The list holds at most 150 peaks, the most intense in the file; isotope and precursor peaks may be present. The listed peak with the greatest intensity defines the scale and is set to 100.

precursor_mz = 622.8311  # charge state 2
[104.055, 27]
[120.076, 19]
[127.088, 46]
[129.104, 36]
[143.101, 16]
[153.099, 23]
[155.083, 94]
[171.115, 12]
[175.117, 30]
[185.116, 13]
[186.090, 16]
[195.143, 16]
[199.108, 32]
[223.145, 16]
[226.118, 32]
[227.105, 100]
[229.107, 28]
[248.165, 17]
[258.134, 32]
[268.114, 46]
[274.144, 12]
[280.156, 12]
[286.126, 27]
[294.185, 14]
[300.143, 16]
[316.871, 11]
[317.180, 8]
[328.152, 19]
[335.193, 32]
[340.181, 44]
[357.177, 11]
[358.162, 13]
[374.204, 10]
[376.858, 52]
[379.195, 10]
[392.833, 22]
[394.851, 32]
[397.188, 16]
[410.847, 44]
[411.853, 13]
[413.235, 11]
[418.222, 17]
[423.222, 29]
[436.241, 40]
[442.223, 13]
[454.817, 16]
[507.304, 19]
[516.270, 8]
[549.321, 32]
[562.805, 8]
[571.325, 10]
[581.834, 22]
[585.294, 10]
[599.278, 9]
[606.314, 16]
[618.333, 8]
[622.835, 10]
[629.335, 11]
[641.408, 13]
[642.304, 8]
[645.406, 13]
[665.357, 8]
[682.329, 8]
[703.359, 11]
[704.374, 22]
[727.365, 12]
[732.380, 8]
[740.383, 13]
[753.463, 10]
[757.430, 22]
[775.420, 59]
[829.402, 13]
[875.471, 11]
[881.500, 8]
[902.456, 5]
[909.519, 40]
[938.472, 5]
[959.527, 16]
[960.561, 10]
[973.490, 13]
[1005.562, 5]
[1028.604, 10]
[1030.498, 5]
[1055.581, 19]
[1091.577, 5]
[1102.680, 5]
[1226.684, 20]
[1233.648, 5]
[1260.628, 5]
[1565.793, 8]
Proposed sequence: GPMALPELTSTK
Match probability: 99%
PTMs: none | Elemental formula: C54H93N13O18S | Mass error: -0.5 ppm | Bond coverage: 7 of 11 | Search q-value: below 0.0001 | Protein match: Gamma-glutamyl phosphate reductase (proA, P0C1E0) | Residues: 410-421 | Measured neutral mass: 1243.648 Da | Order taken from the database: G1-P2, A4-L5, P6-E7, T11-K12
Annotated peaks:
- y_2 +TK, 248.165
- y_3 +S, 335.193
- y_4 +T, 436.241
- y_5 +L, 549.321
- y_7 +PE, 775.420
- y_9 +AL, 959.527
- b_2 +GP, 155.083
- b_3 +M, 286.126
- y_1-H2O, 129.104
- y_3-H2O, 317.180
- y_4-H2O, 418.222
- b_3-H2O, 268.114
- a_2, 127.088
- precursor^2+, 622.835
- Imm-M, 104.055

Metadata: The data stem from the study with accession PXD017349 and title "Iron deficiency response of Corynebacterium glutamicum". Sample species: Corynebacterium glutamicum ATCC 13032. Sample details: strain: ATCC 13032; genotype: wild type; material: cells; medium: glucose minimal medium; time: late exponential phase; treatment: regular iron; dose: 36 µM iron. The protein sample was treated with trypsin for digestion. MS instrument: TripleTOF 6600.